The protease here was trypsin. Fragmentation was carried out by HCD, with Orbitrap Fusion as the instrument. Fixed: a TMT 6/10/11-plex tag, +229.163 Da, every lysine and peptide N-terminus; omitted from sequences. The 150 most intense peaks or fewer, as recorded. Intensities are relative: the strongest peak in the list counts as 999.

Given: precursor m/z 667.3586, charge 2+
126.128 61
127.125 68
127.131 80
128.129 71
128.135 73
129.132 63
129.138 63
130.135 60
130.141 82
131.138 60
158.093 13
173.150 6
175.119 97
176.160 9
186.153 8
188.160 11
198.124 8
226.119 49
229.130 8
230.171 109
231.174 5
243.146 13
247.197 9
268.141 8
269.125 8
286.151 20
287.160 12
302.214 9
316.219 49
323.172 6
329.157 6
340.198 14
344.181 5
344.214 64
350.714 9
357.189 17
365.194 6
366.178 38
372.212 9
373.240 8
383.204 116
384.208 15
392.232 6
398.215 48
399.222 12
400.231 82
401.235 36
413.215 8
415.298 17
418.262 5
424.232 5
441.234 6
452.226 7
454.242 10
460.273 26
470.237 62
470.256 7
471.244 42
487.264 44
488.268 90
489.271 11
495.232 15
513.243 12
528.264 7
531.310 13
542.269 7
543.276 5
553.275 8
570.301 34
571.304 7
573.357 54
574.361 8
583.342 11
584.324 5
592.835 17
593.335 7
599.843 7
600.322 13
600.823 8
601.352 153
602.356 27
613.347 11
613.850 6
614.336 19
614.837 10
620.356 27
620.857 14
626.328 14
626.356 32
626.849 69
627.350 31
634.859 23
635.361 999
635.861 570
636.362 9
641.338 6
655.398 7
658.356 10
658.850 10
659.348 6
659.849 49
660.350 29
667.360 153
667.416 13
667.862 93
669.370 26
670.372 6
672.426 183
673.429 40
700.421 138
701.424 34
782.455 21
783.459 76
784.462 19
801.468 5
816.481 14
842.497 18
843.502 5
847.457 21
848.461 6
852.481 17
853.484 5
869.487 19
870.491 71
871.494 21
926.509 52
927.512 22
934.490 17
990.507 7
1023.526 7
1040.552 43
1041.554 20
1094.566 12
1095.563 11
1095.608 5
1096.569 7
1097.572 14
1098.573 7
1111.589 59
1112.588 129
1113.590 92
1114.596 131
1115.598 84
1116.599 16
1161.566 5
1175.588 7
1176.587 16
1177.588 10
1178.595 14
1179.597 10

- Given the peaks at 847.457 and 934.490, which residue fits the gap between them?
  Observed 87.033, residue mass 87.032, matched to serine (S).

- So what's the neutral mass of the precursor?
  The calculation (m/z − 1.00728) × 2 returns 1332.703 Da.

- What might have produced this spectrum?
  NGSLVM[Oxidation]SPQR
Estimated probability: 99%

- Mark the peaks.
  126.128 → tag reporter
127.125 → tag reporter
127.131 → tag reporter
128.129 → tag reporter
128.135 → tag reporter
129.132 → tag reporter
129.138 → tag reporter
130.135 → tag reporter
130.141 → tag reporter
131.138 → tag reporter
158.093 → y(1)-NH3
175.119 → y(1)
230.171 → tag ion
231.174 → tag ion isotope
286.151 → y(2)-NH3
316.219 → a(1)
344.214 → b(1)
373.240 → a(2)
383.204 → y(3)-NH3
384.208 → y(3)-NH3 isotope
400.231 → y(3)
401.235 → y(3) isotope
460.273 → a(3)
470.237 → y(4)-NH3
470.256 → b(3)-H2O
471.244 → y(4)-NH3 isotope
487.264 → y(4)
488.268 → b(3)
489.271 → b(3) isotope
570.301 → y(5)-CH4SO
571.304 → y(5)-CH4SO isotope
573.357 → a(4)
574.361 → a(4) isotope
583.342 → b(4)-H2O
584.324 → b(4)-NH3
601.352 → b(4)
602.356 → b(4) isotope
635.361 → precursor-CH4SO 2+
635.861 → precursor-CH4SO 2+ isotope
636.362 → precursor-CH4SO 2+ 2nd isotope
658.356 → precursor-H2O 2+
658.850 → precursor-NH3 2+
659.348 → precursor-NH3 2+ isotope
667.360 → precursor 2+
667.862 → precursor 2+ isotope
669.370 → y(6)-CH4SO
670.372 → y(6)-CH4SO isotope
672.426 → a(5)
673.429 → a(5) isotope
700.421 → b(5)
701.424 → b(5) isotope
782.455 → y(7)-CH4SO
783.459 → b(6)-CH4SO
784.462 → b(6)-CH4SO isotope
847.457 → b(6)
848.461 → b(6) isotope
869.487 → y(8)-CH4SO
870.491 → b(7)-CH4SO
871.494 → b(7)-CH4SO isotope
926.509 → y(9)-CH4SO
927.512 → y(9)-CH4SO isotope
934.490 → b(7)
990.507 → y(9)
1095.608 → b(9)-CH4SO